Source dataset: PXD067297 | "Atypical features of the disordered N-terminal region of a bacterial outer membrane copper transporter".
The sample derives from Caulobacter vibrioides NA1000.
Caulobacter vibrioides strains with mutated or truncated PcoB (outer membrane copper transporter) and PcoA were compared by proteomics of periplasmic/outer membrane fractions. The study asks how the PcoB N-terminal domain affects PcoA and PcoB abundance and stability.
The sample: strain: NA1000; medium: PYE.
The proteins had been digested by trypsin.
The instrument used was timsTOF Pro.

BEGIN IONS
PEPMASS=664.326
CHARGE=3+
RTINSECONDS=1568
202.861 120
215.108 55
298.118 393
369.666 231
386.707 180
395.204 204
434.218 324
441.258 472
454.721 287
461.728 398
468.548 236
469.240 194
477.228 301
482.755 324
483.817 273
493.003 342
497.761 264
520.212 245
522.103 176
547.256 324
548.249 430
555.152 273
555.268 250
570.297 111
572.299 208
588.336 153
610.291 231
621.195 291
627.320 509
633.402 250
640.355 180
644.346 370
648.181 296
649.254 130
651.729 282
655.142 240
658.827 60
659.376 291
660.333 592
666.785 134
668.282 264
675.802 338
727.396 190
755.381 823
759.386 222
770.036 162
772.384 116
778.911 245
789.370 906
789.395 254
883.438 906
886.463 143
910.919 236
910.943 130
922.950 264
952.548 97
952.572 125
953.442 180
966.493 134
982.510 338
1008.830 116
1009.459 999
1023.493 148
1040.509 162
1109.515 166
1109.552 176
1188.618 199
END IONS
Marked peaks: 547.256 y4, 660.333 y5 +L, 789.370 y6 +E, 1009.459 y8 +GY, 441.258 b4, 570.297 b5 +E, 627.320 b6 +G, 755.381 b7 +Q, 883.438 b8 +Q, 982.510 b9 +V, 610.291 b6-NH3, 482.755 b9-H2O(2+)
Proposed sequence: RGLNEGQQVGYELEQDR
Estimated confidence: 0.99
Modified residues: none
Chemical formula: C82H131N27O31
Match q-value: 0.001
Species: Caulobacter vibrioides
Measured neutral mass: 1989.956 Da
Specificity: one end was not made by the enzyme
Order not fixed by the main ion series: R1-N4, G10-Y11, E14-R17